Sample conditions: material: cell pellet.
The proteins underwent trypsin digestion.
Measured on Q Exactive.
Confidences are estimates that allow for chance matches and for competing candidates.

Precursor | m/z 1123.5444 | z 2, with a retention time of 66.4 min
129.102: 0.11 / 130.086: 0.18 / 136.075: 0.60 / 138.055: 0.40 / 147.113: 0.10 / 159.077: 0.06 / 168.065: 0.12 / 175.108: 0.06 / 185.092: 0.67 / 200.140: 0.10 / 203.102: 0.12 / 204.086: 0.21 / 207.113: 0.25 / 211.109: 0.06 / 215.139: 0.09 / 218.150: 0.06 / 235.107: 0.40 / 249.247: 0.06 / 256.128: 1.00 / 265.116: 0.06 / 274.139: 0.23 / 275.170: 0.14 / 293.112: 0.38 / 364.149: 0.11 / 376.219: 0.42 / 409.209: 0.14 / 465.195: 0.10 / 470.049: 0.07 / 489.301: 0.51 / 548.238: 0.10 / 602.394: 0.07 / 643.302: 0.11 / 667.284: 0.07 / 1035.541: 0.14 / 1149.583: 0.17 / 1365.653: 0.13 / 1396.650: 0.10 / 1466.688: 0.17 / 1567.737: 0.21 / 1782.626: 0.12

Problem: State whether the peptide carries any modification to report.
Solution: Nope.

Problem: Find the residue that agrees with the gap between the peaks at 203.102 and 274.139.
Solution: Delta = 71.037; match: alanine (A) (residue mass 71.037).

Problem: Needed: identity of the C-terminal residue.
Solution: K, that is, lysine.

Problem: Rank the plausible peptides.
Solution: {"TTAYELTTDTNGDFNILTGAK": "near certain, 99%"}

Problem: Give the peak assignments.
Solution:
y1: 147.11
y2: 218.15
y3: 275.17
y4: 376.22
y5: 489.30
y6: 602.39
y10: 1035.54
y11: 1149.58
y13: 1365.65
y14: 1466.69
y15: 1567.74
b2: 203.10
b3: 274.14
y1-H2O: 129.10
y1-NH3: 130.09
y2-H2O: 200.14
b2-H2O: 185.09
b3-H2O: 256.13
b5-H2O: 548.24
a2: 175.11
int(TG): 159.08
int(AY-CO): 207.11
int(LT): 215.14
int(AY): 235.11
int(YE-CO): 265.12
int(YE): 293.11
int(AYE): 364.15
int(TAYE): 465.20
immonium Y: 136.08

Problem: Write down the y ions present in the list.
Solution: y1, y2, y3, y4, y5, y6, y10, y11, y13, y14 and y15.

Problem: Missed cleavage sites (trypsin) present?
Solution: No.

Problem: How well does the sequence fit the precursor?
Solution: The error is -0.3 ppm, given a calculated m/z of 1123.5448.